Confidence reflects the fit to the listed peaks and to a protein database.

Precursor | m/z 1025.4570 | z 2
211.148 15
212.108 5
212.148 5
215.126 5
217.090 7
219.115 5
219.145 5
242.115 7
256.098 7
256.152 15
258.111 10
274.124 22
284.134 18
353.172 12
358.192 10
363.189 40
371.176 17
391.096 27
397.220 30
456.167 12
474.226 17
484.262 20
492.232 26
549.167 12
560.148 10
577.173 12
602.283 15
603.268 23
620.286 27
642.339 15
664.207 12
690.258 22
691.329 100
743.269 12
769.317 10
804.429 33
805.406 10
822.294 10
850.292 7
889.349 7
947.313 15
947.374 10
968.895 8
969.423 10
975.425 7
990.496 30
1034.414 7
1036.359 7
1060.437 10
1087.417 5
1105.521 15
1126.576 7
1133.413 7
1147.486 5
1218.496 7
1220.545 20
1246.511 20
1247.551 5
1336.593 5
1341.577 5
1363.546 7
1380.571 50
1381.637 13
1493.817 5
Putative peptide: LPWSWC(cam)DDWLAQESEK
Conf.: very high, 99%
Runners-up: n/a
Monoisotopic mass: 2048.8938 Da; Error: +2.7 ppm; Share of listed intensity explained: 53%; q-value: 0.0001; Neutral mass: 2048.899 Da; Residues whose order the peaks leave open: P2-W3, S14-K16
Matched peaks: 258.111 = internal-QE | 363.189 = y3 | 391.096 = internal-C(cam)DD | 397.220 = b3 | 474.226 = y4-H2O | 484.262 = b4 | 492.232 = y4 | 577.173 = internal-WC(cam)DD | 602.283 = y5-H2O | 603.268 = y5-NH3 | 620.286 = y5 | 691.329 = y6 | 968.895 = y15++ | 990.496 = y8 | 1060.437 = b8 | 1105.521 = y9 | 1220.545 = y10 | 1246.511 = b9 | 1341.577 = b10-H2O | 1363.546 = y11-NH3 | 1380.571 = y11

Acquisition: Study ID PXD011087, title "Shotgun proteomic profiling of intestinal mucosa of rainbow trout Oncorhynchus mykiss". This sample is of Oncorhynchus mykiss origin. The sample: material: posterior intestinal mucosa; treatment: Yersinia ruckeri biotype 1 (CSF007-82) bath exposure; time: 3 days post exposure; extract: FASP tryptic digest. Proteolysis was carried out with trypsin. Recorded on TripleTOF 5600.